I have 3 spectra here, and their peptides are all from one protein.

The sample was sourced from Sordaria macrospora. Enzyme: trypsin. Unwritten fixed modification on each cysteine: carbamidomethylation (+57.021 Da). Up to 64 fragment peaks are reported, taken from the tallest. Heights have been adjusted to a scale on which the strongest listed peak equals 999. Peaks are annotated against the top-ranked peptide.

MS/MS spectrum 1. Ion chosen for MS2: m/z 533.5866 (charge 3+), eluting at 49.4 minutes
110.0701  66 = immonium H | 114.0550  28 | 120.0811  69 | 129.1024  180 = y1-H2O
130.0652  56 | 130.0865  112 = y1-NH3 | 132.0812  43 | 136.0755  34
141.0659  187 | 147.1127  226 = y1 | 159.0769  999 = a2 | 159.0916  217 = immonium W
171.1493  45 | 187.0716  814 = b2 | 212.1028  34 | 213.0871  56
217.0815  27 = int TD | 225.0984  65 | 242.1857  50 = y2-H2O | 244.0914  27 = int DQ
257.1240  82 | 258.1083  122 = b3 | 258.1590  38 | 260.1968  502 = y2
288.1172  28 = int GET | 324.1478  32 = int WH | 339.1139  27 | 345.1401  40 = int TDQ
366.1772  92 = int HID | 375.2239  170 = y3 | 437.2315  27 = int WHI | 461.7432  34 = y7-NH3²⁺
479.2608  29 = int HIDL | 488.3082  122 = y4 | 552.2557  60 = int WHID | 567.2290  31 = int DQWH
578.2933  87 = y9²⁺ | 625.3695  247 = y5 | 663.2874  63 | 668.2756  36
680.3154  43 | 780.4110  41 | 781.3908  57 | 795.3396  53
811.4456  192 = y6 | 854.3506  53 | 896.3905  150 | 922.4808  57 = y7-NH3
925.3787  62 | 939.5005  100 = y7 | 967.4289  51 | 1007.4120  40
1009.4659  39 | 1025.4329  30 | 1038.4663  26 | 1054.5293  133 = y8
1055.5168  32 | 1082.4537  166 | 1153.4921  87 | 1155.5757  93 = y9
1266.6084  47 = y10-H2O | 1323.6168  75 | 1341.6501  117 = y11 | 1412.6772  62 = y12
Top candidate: N[+0.9840]AAGETDQWHIDLK
Probability correct: 95%
Close rivals: n/a

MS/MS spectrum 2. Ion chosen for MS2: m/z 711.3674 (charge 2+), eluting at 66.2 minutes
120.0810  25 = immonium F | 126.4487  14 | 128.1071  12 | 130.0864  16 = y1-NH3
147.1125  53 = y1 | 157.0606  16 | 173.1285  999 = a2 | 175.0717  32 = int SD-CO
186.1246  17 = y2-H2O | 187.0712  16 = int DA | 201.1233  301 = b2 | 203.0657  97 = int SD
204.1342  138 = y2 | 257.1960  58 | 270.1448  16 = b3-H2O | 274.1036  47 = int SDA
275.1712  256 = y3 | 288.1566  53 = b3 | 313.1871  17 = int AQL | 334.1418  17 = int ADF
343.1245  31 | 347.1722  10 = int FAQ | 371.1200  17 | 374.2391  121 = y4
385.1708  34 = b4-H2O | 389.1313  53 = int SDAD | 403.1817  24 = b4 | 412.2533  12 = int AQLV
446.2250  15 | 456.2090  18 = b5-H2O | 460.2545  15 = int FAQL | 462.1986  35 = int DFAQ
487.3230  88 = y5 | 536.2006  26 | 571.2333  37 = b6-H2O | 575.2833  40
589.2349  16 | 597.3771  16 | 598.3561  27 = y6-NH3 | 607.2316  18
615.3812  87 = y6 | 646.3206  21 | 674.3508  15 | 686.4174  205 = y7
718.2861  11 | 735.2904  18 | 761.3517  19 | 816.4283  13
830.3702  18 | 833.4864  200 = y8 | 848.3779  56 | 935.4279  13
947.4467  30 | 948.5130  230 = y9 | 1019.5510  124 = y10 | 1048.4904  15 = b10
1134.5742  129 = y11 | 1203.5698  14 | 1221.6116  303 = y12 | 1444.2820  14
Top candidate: SLSDADFAQLVAGK
Probability correct: 99%
Close rivals: n/a

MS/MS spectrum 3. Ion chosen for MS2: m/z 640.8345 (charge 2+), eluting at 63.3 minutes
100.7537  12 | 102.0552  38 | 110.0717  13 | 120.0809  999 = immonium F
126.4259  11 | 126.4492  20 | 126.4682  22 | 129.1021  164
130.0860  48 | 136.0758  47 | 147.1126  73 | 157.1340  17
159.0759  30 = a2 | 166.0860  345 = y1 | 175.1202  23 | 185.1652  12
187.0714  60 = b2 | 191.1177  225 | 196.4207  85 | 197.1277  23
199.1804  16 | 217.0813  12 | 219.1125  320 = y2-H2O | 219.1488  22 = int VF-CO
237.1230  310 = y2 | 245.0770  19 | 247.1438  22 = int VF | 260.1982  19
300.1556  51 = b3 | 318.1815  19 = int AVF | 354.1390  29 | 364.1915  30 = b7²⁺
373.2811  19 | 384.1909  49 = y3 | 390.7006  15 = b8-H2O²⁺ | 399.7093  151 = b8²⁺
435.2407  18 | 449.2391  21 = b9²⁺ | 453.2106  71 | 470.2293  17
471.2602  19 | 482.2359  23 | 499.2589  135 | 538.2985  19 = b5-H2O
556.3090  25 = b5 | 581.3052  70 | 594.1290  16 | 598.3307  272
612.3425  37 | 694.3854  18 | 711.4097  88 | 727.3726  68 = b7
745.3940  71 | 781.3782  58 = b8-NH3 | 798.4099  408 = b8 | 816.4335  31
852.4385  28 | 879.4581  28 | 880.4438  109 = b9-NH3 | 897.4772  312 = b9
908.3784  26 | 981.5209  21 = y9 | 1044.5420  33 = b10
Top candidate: DAIKQGNAVFAF
Probability correct: 99%
Close rivals: n/a

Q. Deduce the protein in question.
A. SCP2 domain-containing protein (SMACR_06565, A0A8S8ZZZ9).

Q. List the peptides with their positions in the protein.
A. DAIKQGNAVFAF (30-41), NAAGETDQWHIDLK (45-58), SLSDADFAQLVAGK (76-89).

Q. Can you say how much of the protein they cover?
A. 40 out of 126 residues (32%).